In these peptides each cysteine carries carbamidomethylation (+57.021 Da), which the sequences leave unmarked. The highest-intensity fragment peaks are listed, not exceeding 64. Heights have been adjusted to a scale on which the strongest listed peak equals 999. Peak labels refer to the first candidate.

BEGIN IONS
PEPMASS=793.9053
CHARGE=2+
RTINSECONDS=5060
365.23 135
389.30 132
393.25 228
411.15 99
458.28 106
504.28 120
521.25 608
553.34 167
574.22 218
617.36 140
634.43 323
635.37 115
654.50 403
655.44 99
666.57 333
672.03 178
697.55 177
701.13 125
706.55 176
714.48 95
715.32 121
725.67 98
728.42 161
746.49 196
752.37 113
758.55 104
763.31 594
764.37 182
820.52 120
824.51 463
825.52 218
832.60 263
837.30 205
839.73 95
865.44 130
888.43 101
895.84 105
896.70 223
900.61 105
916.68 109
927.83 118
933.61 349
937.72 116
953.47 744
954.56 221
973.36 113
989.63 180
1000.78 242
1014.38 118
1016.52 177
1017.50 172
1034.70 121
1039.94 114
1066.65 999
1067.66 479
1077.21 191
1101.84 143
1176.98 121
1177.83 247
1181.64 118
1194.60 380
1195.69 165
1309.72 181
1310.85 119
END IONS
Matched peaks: {"553.34": "y4", "654.50": "y5 +T", "824.51": "y7 +GL", "953.47": "y8 +E", "1066.65": "y9 +L", "1194.60": "y10 +Q", "666.57": "y11^2 +H", "393.25": "b3 +[Formyl]-LNH", "521.25": "b4 +Q", "634.43": "b5 +L", "763.31": "b6 +E", "820.52": "b7 +G", "933.61": "b8 +L", "1034.70": "b9 +T", "1181.64": "b10 +F", "1309.72": "b11 +Q", "389.30": "y3-NH3", "504.28": "b4-NH3", "617.36": "b5-NH3", "746.49": "b6-NH3", "1016.52": "b9-H2O", "365.23": "a3", "635.37": "b5 M+1", "655.44": "y5 M+1", "764.37": "b6 M+1", "825.52": "y7 M+1", "954.56": "y8 M+1", "1067.66": "y9 M+1", "1195.69": "y10 M+1", "1310.85": "b11 M+1"}
Interpretation: [Formyl]-LNHQLEGLTFQMK (fairly high, 85%)
Mods: formylation on the N-terminus
Precursor mass error: +2.4 ppm
Explained intensity: 63%
From protein: Apolipoprotein A-IV (APOA4, P06727)
Organism: Homo sapiens

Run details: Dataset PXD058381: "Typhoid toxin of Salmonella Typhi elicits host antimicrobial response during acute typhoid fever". Species sampled: Homo sapiens. Plasma immunodepleted of 14 abundant proteins (MARS-14), acetone precipitated, S-Trap trypsin digestion; nanoLC (125 min gradient, C18) on Orbitrap Elite, label-free quantification with MaxQuant. Conditions of this sample: material: blood plasma, immunodepleted of 14 abundant proteins. Cleaved with trypsin. These are CID spectra acquired on LTQ Orbitrap Elite. The fragment scans are low resolution (about ±0.5 m/z).